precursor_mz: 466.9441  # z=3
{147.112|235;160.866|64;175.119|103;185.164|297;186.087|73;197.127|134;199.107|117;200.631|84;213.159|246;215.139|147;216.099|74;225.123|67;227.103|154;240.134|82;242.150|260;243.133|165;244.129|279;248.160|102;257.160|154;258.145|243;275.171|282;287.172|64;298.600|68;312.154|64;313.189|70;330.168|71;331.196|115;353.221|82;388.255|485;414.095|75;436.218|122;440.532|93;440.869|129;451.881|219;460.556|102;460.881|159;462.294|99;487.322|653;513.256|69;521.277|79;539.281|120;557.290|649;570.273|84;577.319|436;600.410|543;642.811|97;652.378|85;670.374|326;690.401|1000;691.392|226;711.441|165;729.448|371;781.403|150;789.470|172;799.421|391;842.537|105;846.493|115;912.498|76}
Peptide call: KTTPELEIVLQK [0.99]
Modifications: none
Calculated mass: 1397.8130 Da
Precursor error: -1.8 ppm
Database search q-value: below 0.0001
Protein match: Elongator complex protein 1 (Elp1, G3H9F5)
Location: 846-857
Measured neutral mass: 1397.810 Da
Residues the ladder does not order: K1-T3, P4-E5
Peak assignments: {"487.322": "y4+", "557.290": "b5+", "600.410": "y5+", "388.255": "y3+", "799.421": "b7+", "729.448": "y6+", "670.374": "b6+", "185.164": "internal-IV-CO", "275.171": "y2+", "242.150": "internal-LQ", "213.159": "internal-IV", "258.145": "y2-NH3+", "147.112": "y1+", "243.133": "internal-EL", "711.441": "y6-H2O+", "227.103": "internal-PE", "257.160": "y2-H2O+", "781.403": "b7-H2O+", "215.139": "internal-EL-CO", "539.281": "b5-H2O+", "199.107": "internal-TP", "331.196": "b3+", "842.537": "y7+", "912.498": "b8+", "313.189": "b3-H2O+", "225.123": "internal-EL-H2O"}
Probably mixed in: SGVLDTLTK/2 at m/z 467.27, with b3+ 244.129, y2+ 248.160, y4+ 462.294, y5+ 577.319, y6+ 690.401, y7+ 789.470, y8+ 846.493

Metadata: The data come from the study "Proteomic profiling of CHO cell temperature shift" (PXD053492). The sample was taken from Cricetulus griseus. The sample: strain: CHO-K1 (monoclonal antibody producing); material: cells; medium: SFM-II; treatment: 37 °C (no shift). enzyme=trypsin. The instrument in this experiment was Orbitrap Eclipse; ions were fragmented by HCD.